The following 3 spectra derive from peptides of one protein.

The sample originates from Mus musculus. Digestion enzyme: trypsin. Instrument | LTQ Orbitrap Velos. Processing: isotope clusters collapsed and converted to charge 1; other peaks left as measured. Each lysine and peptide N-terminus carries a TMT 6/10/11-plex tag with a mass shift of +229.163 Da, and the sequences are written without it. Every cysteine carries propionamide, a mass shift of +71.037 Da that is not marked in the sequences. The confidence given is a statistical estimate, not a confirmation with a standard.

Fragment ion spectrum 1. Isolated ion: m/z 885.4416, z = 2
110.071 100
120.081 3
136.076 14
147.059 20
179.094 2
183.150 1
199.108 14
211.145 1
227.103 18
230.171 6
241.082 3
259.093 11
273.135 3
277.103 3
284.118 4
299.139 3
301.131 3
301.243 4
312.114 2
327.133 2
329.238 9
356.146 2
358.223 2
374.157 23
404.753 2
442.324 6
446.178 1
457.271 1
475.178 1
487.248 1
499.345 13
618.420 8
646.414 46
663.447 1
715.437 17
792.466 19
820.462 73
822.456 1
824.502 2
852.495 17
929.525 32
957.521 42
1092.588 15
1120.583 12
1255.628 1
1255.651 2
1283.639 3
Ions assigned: 277.10 is y(2), 374.16 is y(3), 329.24 is b(1), 442.32 is b(2), 499.35 is b(3), 646.41 is b(4), 820.46 is b(5), 957.52 is b(6), 1120.58 is b(7), 1283.64 is b(8), 259.09 is y(2)-H2O, 356.15 is y(3)-H2O, 301.24 is a(1), 618.42 is a(4), 792.47 is a(5), 929.53 is a(6), 1092.59 is a(7), 1255.65 is a(8), 183.15 is internal-LP-CO, 199.11 is internal-PE-CO, 211.15 is internal-LP, 227.10 is internal-PE, 273.14 is internal-HY-CO, 284.12 is internal-CH-CO, 299.14 is internal-YY-CO, 301.13 is internal-HY, 312.11 is internal-CH, 327.13 is internal-YY, 475.18 is internal-CHY, 110.07 is imm H, 120.08 is imm F, 136.08 is imm Y, 230.17 is tag ion
Best match: VLGFCHYYLPEE (very high)

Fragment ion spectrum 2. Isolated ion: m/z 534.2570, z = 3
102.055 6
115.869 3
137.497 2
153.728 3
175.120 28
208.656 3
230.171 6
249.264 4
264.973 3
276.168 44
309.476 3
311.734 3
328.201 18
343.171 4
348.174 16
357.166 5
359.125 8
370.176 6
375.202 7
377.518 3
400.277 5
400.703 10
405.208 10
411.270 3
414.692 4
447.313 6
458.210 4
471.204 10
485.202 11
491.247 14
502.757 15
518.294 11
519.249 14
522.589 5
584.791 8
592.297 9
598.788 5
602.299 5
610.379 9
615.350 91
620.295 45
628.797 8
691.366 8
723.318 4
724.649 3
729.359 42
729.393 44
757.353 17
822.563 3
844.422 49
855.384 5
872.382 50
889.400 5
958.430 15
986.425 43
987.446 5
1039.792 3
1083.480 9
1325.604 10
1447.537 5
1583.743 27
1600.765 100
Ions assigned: 175.12 is y(1), 276.17 is y(2), 405.21 is y(3), 518.29 is y(4), 615.35 is y(5), 729.39 is y(6), 844.42 is y(7), 491.25 is y(8)(2+), 628.80 is y(10)(2+), 519.25 is b(2), 620.30 is b(3), 757.35 is b(4), 872.38 is b(5), 986.43 is b(6), 1083.48 is b(7), 598.79 is b(8)(2+), 1325.60 is b(9), 370.18 is b(4)-H2O(2+), 485.20 is b(6)-NH3(2+), 592.30 is a(3), 729.36 is a(4), 958.43 is a(6), 1600.77 is precursor, 102.06 is imm E, 230.17 is tag ion
Best match: DCTHDNPLETR (very high)

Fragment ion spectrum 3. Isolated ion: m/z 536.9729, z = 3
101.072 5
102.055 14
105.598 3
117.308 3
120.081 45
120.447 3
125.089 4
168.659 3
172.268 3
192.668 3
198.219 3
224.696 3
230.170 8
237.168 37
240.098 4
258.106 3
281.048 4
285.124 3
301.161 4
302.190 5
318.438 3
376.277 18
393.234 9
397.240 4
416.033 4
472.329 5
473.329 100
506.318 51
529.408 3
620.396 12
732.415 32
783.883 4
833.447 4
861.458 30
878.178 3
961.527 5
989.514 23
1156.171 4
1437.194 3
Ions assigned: 376.28 is y(1), 473.33 is y(2), 237.17 is y(2)(2+), 620.40 is y(3), 393.23 is b(1), 506.32 is b(2), 732.42 is b(4), 861.46 is b(5), 989.51 is b(6), 302.19 is y(3)-NH3(2+), 961.53 is a(6), 101.07 is imm Q, 102.06 is imm E, 120.08 is imm F, 230.17 is tag ion
Best match: YLPEEQFPK (very high)

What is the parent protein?
Sodium/potassium-transporting ATPase subunit alpha-3 (Atp1a3, Q6PIC6).

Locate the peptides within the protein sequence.
DCTHDNPLETR (220-230), VLGFCHYYLPEE (542-553), YLPEEQFPK (549-557).

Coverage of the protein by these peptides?
The covered part amounts to 27 of 1013 residues (3%).